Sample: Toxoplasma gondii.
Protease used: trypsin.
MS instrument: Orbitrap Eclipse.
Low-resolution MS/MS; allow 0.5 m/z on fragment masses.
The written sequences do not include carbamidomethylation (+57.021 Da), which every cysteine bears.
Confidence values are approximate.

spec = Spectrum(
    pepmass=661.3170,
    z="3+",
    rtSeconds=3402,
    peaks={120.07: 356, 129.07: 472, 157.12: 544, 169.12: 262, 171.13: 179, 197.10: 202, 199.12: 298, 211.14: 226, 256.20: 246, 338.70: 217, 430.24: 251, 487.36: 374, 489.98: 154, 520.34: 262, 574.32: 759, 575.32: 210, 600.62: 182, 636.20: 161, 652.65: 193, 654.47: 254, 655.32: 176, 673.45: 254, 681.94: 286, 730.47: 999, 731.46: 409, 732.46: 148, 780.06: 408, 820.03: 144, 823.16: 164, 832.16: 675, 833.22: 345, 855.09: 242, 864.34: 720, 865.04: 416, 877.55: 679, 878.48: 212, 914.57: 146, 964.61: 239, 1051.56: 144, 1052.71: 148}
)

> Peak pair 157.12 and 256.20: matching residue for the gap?
Observed 99.08, residue mass 99.07, matched to valine (V).

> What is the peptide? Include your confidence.
1. GVVPVGM(ox)AGM(ox)SSFGVSGPGEK, probability 99%

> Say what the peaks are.
y8 730.47
y6 574.32
y18 2+ 864.34
y9 877.55
b2 157.12
y8 isotope 731.46
y5 487.36
immonium F 120.07
y7 673.45
y4 430.24
b3 256.20
y18-H2O 2+ 855.09
y10 964.61
y9 isotope 878.48
y6 isotope 575.32
y11 1051.56

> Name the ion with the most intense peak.
What appears at m/z 730.47 is y8, namely the last 8 residues (GVSGPGEK), charge 1+.

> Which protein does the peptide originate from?
Uncharacterized protein (TGME49_227000, S8F125), residues 189 to 209.

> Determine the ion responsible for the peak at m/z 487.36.
The ion at m/z 487.36 is y5, corresponding to the last 5 residues (GPGEK), charge 1+.